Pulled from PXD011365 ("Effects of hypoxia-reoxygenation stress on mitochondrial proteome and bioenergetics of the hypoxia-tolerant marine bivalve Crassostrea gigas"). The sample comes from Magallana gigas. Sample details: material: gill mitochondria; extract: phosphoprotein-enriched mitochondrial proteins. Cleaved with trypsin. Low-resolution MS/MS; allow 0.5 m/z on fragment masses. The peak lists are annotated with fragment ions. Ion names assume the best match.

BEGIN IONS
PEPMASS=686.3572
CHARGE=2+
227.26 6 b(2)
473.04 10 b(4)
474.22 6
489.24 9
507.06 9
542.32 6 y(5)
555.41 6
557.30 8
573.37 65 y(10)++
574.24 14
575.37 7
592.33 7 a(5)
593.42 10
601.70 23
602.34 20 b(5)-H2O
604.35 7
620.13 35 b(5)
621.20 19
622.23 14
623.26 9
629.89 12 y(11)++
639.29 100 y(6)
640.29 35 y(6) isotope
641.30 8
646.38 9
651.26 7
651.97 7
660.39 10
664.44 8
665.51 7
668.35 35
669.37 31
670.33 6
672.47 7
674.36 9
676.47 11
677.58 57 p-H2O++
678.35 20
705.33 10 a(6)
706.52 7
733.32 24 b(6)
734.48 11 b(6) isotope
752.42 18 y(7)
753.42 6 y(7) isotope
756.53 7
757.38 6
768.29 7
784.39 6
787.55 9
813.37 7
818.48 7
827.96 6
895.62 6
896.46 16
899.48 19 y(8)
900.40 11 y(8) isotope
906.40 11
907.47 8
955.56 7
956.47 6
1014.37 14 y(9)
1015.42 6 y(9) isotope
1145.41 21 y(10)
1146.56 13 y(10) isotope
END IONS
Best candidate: LIMDFIPNHSGK
Confidence: very strong
Next best: none in contention
Mods: none
Molecular formula: C62H98N16O17S
Precursor error: -1.3 ppm
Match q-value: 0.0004
Order taken from the database: N8-K12